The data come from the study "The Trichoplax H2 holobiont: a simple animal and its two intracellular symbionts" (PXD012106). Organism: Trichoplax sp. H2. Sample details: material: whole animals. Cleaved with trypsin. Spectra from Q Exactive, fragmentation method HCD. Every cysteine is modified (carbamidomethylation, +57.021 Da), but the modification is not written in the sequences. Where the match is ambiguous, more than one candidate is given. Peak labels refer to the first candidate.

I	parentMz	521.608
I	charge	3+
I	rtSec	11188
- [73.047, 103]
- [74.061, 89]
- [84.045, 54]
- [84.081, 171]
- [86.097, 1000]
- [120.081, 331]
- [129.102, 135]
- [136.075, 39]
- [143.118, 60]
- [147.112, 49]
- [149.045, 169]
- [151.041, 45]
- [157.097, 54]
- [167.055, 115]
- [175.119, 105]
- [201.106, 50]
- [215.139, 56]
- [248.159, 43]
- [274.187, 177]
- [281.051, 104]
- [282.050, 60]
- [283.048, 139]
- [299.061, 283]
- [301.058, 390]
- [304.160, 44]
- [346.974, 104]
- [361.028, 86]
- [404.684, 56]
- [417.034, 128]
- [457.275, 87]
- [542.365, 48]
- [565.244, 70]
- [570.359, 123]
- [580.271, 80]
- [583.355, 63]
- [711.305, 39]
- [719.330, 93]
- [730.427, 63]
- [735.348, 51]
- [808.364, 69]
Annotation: 175.119 -> y(1) +R; 304.160 -> y(2) +E; 580.271 -> y(4) +FE; 711.305 -> y(5) +M; 808.364 -> y(6) +P; 404.684 -> y(6)^2+; 457.275 -> b(5); 570.359 -> b(6) +I; 542.365 -> a(6); 74.061 -> immonium T; 84.045 -> immonium E-H2O; 84.081 -> immonium K-NH3; 86.097 -> immonium L/I; 120.081 -> immonium F
Putative IDs: {"KGTGIIPSPMFEER with an M+1 precursor": 0.90}
Modified residues: none
Calculated monoisotopic mass: 1560.7970 Da
Explained intensity: 46%
Backbone bonds with an ion: 7 of 13
Stretches of unproven order: K1-I5, P7-S8, F11-E12